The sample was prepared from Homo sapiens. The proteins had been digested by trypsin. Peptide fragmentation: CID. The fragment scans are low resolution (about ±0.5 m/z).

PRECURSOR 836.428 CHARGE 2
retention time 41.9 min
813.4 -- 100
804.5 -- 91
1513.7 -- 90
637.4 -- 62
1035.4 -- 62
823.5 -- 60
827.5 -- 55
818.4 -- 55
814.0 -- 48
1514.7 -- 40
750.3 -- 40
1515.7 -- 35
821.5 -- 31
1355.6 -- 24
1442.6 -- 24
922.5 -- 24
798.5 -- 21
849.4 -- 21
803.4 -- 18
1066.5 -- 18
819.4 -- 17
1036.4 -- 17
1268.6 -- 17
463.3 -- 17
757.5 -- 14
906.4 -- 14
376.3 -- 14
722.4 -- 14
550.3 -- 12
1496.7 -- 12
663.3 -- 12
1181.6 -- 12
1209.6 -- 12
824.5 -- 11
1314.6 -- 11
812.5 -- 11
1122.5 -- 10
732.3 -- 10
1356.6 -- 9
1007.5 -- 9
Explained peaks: 463.3 -> y2 +SK[+229.1629] | 550.3 -> y3 +S | 637.4 -> y4 +S | 823.5 -> y6 +GE | 922.5 -> y7 +V | 1066.5 -> y9 +GS | 1181.6 -> y10 +S[+27.9949] | 1268.6 -> y11 +S | 1355.6 -> y12 +S | 663.3 -> b5 | 750.3 -> b6 +S | 849.4 -> b7 +V | 906.4 -> b8 +G | 1035.4 -> b9 +E | 1122.5 -> b10 +S | 1209.6 -> b11 +S | 732.3 -> b6-H2O | 722.4 -> a6 | 1007.5 -> a9 | 376.3 -> y1 or a2 | 827.5 -> parent-H2O++ | 824.5 -> y6 isotope | 1036.4 -> b9 isotope | 1356.6 -> y12 isotope
Match: [+229.1629]-SSSS[+27.9949]GSVGESSSK[+229.1629] 0.70 / [+229.1629]-SSS[+27.9949]SGSVGESSSK[+229.1629] 0.15
The doubt is over which residue is modified.
Organism: Homo sapiens
Measured neutral mass: 1670.841 Da